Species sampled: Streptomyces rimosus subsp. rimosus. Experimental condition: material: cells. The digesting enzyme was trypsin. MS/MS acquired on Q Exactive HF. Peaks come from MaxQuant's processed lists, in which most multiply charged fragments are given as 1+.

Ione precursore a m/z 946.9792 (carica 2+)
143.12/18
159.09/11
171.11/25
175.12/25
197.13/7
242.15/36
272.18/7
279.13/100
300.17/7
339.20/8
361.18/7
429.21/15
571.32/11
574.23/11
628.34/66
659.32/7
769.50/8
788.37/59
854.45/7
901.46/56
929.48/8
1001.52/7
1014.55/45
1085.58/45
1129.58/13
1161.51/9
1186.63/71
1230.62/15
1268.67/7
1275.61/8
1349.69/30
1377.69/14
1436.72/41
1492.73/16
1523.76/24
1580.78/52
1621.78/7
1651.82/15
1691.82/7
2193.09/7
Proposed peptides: {"AVAAGSSYTALLC[Carbamidomethyl]GPLGER": "very high"}
Mods: carbamidomethylation on C13
Molecular formula: C81H133N23O27S
Precursor error: -1.2 ppm
Matched intensity: 67%
Backbone bonds with an ion: 15 of 18
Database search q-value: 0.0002
Source protein: ADP-heptose--LPS heptosyltransferase 2 (rfaF, A0ABY3YXF3)
Taxon: Streptomyces rimosus
Order not shown by the fragments: A1-V2, P15-L16, G17-E18
Interpreted peaks:
y11 1186.63
y6 628.34
y7 788.37
y8 901.46
y15 1580.78
y9 1014.55
y10 1085.58
y13 1436.72
b3 242.15
y12 1349.69
b2 171.11
y1 175.12
y14 1523.76
a2 143.12
y16 1651.82
y5 571.32
y3 361.18